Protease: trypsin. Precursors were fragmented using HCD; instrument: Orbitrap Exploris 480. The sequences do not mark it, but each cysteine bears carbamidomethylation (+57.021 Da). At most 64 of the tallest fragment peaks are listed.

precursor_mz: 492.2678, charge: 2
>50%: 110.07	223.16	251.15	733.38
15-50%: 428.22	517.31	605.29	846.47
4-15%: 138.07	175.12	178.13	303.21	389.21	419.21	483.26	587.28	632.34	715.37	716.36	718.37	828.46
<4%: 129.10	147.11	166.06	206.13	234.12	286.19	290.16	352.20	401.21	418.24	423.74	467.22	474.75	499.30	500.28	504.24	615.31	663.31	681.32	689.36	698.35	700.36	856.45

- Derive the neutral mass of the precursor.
  Neutral mass = 2 × (m/z − 1.00728) = 982.521 Da.

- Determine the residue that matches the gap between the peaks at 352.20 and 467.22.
  Observed 115.02, residue mass 115.03, matched to aspartate (D).

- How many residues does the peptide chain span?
  The peptide is 8 residues long.

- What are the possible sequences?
  HLTDVDRK
Estimated probability: 99%

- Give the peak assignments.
  110.07 = imm H; 129.10 = y1-18; 147.11 = y1; 223.16 = a2; 251.15 = b2; 286.19 = y2-17; 303.21 = y2; 352.20 = b3; 401.21 = y3-17; 418.24 = y3; 419.21 = b7(2+); 423.74 = y7(2+); 467.22 = b4; 483.26 = prec-18(2+); 499.30 = y4-18; 500.28 = y4-17; 517.31 = y4; 615.31 = y5-17; 632.34 = y5; 663.31 = b6-18; 681.32 = b6; 715.37 = y6-18; 733.38 = y6; 828.46 = y7-18; 846.47 = y7

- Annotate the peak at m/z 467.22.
  The ion observed at m/z 467.22 is b4. It represents the first 4 residues (HLTD), charge 1+.

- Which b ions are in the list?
  b2, b3, b4, b6 and b7.

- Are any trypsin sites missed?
  1 found, after R7.